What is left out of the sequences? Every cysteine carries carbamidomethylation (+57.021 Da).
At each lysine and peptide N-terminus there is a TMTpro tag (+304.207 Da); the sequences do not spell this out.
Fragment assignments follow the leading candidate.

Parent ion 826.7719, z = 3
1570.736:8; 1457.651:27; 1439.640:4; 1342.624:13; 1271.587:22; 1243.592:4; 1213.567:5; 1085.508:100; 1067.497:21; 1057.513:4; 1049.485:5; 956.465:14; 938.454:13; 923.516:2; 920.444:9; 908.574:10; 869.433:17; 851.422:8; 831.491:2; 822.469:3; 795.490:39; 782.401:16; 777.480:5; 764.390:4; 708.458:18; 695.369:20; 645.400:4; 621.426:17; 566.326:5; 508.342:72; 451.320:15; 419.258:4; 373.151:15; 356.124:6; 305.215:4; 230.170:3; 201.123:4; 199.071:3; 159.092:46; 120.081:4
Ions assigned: 451.320 (y(1)), 508.342 (y(2)), 621.426 (y(3)), 708.458 (y(4)), 795.490 (y(5)), 908.574 (y(6)), 419.258 (b(1)), 566.326 (b(2)), 695.369 (b(3)), 782.401 (b(4)), 869.433 (b(5)), 956.465 (b(6)), 1085.508 (b(7)), 1271.587 (b(8)), 1342.624 (b(9)), 1457.651 (b(10)), 1570.736 (b(11)), 777.480 (y(5)-H2O), 764.390 (b(4)-H2O), 851.422 (b(5)-H2O), 938.454 (b(6)-H2O), 1067.497 (b(7)-H2O), 1439.640 (b(10)-H2O), 1057.513 (a(7)), 1243.592 (a(8)), 201.123 (internal IS), 373.151 (internal WAD), 120.081 (imm. F), 159.092 (imm. W), 305.215 (cleaved tag)
First choice: NFESSSEWADLISSLGK (99%)
Elemental formula: C98[13C]14H174N22[15N]4O36
Calculated mass: 2477.2935 Da
Mass error: +0.1 ppm
Neutral mass: 2477.294 Da
Stretches of unproven order: none

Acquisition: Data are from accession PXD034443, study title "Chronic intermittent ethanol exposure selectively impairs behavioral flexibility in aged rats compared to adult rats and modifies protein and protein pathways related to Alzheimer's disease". Sample organism: Rattus norvegicus. The protease used was trypsin. MS/MS acquired on Q Exactive HF.